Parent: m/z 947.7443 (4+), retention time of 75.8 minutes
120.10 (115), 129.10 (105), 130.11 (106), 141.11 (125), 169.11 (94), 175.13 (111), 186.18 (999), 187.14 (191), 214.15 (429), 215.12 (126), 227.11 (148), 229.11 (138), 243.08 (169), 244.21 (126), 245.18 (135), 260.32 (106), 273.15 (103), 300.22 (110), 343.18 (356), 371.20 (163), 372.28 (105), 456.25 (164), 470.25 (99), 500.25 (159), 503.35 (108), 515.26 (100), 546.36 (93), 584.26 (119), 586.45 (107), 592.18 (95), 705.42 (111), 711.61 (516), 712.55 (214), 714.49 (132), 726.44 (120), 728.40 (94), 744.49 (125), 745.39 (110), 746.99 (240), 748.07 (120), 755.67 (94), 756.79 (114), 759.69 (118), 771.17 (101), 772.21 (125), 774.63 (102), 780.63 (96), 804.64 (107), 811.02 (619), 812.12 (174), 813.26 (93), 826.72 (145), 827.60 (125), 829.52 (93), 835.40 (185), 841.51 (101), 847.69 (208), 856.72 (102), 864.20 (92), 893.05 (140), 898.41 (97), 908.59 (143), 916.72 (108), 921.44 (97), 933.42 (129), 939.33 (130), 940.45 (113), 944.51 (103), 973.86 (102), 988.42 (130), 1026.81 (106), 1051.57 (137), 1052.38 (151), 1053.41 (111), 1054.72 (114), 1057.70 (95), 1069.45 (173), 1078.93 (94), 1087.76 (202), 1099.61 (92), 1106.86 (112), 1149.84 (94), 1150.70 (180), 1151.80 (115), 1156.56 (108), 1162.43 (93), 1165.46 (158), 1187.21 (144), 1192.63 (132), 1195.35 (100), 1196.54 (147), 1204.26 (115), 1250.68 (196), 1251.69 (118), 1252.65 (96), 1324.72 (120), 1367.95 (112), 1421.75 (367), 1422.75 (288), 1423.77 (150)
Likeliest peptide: NVELQEIIDSLKGNTVEVLSNAPSSNQYELDKLK, almost certain, 99%
Modifications: none
Explained intensity: 27%
Cleavages seen: 10 of 33
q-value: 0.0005
Source protein: Uncharacterized protein (A0A913XQA7)
Taxon: Exaiptasia diaphana
What each peak is: 129.10 y1-H2O, 130.11 y1-NH3, 186.18 a2, 214.15 b2, 260.32 y2, 343.18 b3, 456.25 b4, 503.35 y4, 584.26 b5, 711.61 y12²⁺, 728.40 y6-NH3, 908.59 y7, 1150.70 y9, 1151.80 y9+i, 1324.72 y11, 1367.95 y25²⁺ or b26-H2O²⁺, 1421.75 y12

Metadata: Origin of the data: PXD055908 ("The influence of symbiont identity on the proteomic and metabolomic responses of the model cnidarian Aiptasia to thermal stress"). Sampled organism(s): Exaiptasia diaphana. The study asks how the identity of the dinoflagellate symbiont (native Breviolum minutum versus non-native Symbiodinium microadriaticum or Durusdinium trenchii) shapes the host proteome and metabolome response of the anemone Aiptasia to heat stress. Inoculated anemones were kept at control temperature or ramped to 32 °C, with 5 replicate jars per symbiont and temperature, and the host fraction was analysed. Recorded for this sample: material: host tissue fraction (symbionts removed). Proteolytic enzyme: trypsin. Instrument used: Orbitrap Fusion Lumos. Fragmentation used: HCD. Fragment m/z values are accurate only to about 0.5.